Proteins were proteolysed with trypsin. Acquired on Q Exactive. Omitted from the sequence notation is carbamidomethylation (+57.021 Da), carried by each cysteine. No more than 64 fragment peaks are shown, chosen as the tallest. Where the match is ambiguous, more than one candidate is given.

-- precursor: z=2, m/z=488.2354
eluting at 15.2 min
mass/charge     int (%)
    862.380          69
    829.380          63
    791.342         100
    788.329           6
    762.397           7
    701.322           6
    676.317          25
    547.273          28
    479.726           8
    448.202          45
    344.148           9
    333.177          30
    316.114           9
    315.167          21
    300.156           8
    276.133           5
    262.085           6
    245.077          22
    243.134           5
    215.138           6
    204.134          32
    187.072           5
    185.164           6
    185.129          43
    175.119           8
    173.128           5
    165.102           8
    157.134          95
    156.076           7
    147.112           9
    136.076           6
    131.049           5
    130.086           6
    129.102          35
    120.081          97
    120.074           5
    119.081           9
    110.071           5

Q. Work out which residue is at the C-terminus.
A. It is lysine (K).

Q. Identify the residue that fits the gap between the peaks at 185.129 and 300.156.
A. The distance between the peaks is 115.027, which fits the residue mass of aspartate (D), 115.027.

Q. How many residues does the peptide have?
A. Residues: 9.

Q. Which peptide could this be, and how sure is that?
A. {"LADEVDEGK": 0.99}

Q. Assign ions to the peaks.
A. 129.102 (y1-H2O), 130.086 (y1-NH3), 147.112 (y1), 157.134 (a2), 185.129 (b2), 187.072 (int. AD), 204.134 (y2), 245.077 (int. DE), 300.156 (b3), 315.167 (y3-H2O), 316.114 (int. ADE), 333.177 (y3), 344.148 (int. DEV), 448.202 (y4), 479.726 (parent-NH3 2+), 547.273 (y5), 676.317 (y6), 791.342 (y7), 862.380 (y8)

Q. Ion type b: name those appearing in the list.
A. b2 and b3.

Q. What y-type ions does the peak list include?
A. y1, y2, y3, y4, y5, y6, y7 and y8.